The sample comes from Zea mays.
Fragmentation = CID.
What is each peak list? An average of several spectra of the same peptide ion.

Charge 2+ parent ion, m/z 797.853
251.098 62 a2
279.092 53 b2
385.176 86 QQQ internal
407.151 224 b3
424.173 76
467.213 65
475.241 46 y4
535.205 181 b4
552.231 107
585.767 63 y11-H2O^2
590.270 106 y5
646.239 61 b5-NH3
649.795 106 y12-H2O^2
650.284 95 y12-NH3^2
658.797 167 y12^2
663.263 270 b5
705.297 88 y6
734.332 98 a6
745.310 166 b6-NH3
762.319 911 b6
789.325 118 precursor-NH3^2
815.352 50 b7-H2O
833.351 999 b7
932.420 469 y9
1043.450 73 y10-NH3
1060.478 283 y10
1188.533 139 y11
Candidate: DYQQQVAGDDAEQK
Match probability: 99%
Competing matches: none in contention
Modified residues: none | Theoretical neutral mass: 1593.6907 Da | Bonds covered: 9 of 13 | Order not fixed by the main ion series: D1-Y2, A11-K14